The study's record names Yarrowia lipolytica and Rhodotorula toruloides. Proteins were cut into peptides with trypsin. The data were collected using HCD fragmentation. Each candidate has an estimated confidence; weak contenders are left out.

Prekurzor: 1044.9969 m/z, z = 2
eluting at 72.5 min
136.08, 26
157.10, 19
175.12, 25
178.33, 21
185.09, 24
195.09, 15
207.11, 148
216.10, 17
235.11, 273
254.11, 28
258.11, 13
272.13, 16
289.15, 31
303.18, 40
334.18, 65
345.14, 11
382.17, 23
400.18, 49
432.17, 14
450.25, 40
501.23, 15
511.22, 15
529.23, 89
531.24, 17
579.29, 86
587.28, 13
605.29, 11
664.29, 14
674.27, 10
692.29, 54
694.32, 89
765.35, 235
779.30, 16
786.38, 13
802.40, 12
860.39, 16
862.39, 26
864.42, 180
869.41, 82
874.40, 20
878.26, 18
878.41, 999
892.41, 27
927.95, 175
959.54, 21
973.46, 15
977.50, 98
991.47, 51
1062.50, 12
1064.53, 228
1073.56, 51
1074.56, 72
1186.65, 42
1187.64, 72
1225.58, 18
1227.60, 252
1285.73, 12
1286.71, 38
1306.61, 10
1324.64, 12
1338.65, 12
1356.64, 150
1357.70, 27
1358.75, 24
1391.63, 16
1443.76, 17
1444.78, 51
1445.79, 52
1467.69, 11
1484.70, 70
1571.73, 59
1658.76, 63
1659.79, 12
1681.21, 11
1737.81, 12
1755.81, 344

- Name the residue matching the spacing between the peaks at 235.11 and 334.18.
  The gap is 99.07, which matches valine (V), residue mass 99.07.

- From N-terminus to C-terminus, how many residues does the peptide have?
  19 residues long.

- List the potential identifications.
  AYVPSSQEYSLVADEFGAR (0.99)

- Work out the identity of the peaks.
  878.41 -> y16²⁺, 1755.81 -> y16, 235.11 -> b2, 1227.60 -> y11, 765.35 -> y7, 1064.53 -> y10, 864.42 -> y8, 927.95 -> y17²⁺, 1356.64 -> y12, 207.11 -> a2, 977.50 -> y9, 529.23 -> internal-PSSQE, 694.32 -> y6, 579.29 -> y5, 869.41 -> y16-H2O²⁺, 1484.70 -> y13, 334.18 -> b3, 1658.76 -> y15, 1571.73 -> y14, 692.29 -> internal-PSSQEY, 400.18 -> internal-PSSQ, 450.25 -> y4, 303.18 -> y3, 254.11 -> internal-PSS-H2O, 136.08 -> immonium Y, 862.39 -> b8, 175.12 -> y1, 185.09 -> internal-PS, 157.10 -> internal-PS-CO, 1225.58 -> b11, 216.10 -> internal-SQ, 272.13 -> internal-PSS, 432.17 -> internal-SSQE, 258.11 -> internal-QE, 786.38 -> y14²⁺, 587.28 -> b6-H2O, 1324.64 -> b12, 1737.81 -> y16-H2O, 605.29 -> b6, 345.14 -> internal-SQE

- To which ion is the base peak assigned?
  At m/z 878.41 the ion is y16²⁺, which denotes the last 16 residues (PSSQEYSLVADEFGAR), charge 2+.

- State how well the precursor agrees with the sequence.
  Expected m/z 1044.9973; deviation -0.4 ppm.